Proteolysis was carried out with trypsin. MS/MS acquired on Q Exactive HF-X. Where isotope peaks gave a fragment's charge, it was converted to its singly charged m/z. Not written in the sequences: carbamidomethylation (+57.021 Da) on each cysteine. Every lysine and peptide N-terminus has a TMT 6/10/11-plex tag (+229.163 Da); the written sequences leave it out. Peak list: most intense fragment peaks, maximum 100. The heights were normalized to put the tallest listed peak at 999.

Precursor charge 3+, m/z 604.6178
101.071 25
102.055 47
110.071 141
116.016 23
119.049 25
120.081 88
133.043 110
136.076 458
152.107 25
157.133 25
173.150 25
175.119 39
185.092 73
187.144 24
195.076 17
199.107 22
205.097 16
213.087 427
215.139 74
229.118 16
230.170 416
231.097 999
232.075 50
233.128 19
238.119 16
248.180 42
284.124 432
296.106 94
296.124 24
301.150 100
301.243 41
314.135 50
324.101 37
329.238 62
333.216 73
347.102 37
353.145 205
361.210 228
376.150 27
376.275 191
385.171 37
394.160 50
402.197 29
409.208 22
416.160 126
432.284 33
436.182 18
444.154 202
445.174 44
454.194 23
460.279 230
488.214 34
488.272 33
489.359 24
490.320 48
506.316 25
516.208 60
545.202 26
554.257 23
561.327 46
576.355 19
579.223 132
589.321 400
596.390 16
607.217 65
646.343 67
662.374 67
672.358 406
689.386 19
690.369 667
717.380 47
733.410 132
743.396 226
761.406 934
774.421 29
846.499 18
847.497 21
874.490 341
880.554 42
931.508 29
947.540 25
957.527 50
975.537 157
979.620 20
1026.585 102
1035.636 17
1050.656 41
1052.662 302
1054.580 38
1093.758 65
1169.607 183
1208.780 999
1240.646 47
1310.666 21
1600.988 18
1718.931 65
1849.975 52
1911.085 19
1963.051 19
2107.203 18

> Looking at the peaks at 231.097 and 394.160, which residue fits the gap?
A difference of 163.063 is observed; it matches tyrosine (Y), residue mass 163.063.

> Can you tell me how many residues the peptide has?
The peptide is 14 residues long.

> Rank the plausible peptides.
#1 MVETALTPDACYPD (99%)

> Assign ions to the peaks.
y2 (231.097) | y3 (394.160) | b1 (361.210) | b2 (460.279) | b3 (589.321) | b4 (690.369) | b5 (761.406) | b6 (874.490) | b7 (975.537) | y2-H2O (213.087) | y3-H2O (376.150) | y5-H2O (607.217) | b4-H2O (672.358) | b5-H2O (743.396) | b7-H2O (957.527) | b8-H2O (1054.580) | b9-H2O (1169.607) | b10-H2O (1240.646) | a1 (333.216) | a2 (432.284) | a3 (561.327) | a4 (662.374) | a5 (733.410) | a6 (846.499) | a7 (947.540) | LT-CO internal (187.144) | TP internal (199.107) | LT internal (215.139) | VE internal (229.118) | AC internal (232.075) | PDA internal (284.124) | CY-CO internal (296.106) | TPD-H2O internal (296.124) | TPD internal (314.135) | CY internal (324.101) | DAC internal (347.102) | TPDA internal (385.171) | PDAC internal (444.154) | imm E (102.055) | imm C(cam) (133.043) | imm Y (136.076) | intact tag (230.170)

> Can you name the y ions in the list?
y2 and y3.

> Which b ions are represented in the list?
b1, b2, b3, b4, b5, b6 and b7.

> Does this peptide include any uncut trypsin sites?
Zero missed sites.